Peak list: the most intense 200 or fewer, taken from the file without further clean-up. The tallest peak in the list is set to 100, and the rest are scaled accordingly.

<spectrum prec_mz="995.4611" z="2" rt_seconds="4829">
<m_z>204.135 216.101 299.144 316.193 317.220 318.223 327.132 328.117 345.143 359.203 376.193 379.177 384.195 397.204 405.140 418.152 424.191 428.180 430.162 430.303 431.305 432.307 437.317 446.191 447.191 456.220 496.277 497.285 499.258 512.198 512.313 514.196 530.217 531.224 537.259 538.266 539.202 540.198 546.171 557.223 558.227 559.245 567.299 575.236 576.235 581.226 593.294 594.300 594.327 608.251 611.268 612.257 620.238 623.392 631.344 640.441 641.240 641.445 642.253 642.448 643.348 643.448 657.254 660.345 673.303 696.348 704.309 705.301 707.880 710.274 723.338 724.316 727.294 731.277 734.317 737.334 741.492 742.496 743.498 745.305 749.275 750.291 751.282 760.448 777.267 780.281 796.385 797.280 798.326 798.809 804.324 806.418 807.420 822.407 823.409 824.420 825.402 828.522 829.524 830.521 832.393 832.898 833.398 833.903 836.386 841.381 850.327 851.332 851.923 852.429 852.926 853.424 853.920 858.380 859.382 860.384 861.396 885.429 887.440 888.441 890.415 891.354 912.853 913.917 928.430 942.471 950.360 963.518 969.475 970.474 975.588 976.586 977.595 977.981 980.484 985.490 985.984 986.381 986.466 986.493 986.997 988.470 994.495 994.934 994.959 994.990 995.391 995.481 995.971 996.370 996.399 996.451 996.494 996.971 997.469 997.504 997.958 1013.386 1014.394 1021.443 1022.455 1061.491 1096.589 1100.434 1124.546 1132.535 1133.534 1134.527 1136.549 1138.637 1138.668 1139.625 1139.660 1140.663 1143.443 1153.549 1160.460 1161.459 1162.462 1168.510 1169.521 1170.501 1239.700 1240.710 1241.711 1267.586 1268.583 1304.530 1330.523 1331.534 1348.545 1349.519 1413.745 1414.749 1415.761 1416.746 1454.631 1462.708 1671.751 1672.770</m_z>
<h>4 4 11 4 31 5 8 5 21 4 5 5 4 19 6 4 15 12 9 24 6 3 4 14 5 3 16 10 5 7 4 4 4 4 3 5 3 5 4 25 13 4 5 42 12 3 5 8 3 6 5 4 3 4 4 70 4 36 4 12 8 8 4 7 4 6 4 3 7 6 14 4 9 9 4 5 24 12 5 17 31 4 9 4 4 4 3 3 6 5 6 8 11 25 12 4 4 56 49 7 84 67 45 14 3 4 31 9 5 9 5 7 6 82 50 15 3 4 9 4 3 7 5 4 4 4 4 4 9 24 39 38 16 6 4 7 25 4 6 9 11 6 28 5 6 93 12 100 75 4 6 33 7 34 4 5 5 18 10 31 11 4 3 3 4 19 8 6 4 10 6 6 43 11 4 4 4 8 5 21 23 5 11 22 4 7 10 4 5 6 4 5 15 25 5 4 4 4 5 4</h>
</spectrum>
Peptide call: YYPLGEVFYPGPEC(pam)ER
Conf.: 99%
Modifications: propionamide on C14
Molecular formula: C93H128N20O27S
Theoretical neutral mass: 1988.8979 Da
Precursor mass error: +4.9 ppm
Bonds covered: 9 of 15
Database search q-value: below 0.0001
Observed mass: 1988.908 Da
Matched peaks:
832.393 y14(2+)
858.380 y7
832.898 y14(2+) isotope
859.382 y7 isotope
833.398 y14(2+) 2nd isotope
1021.443 y8
822.407 b7
1169.521 y9 isotope
1168.510 y9
1132.535 b9
496.277 int. PLGEV
424.191 b3
860.384 y7 2nd isotope
723.338 b6
833.903 y14(2+) 3rd isotope
823.409 b7 isotope
299.144 a2
1022.455 y8 isotope
1268.583 b11-H2O
969.475 b8
327.132 b2
643.348 int. PLGEVF
594.300 b5
1133.534 b9 isotope
1267.586 y10
986.466 parent-H2O(2+)
913.917 y15(2+)
824.420 b7 2nd isotope
704.309 y5

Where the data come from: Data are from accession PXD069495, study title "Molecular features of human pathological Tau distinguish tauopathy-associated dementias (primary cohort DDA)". The analysed material came from Homo sapiens. Conditions of this sample: material: cerebral cortex; clinical group: Alzheimer disease; extract: sarkosyl-insoluble fraction. Proteins were cut into peptides with trypsin. The experiment used timsTOF Pro as its mass spectrometer.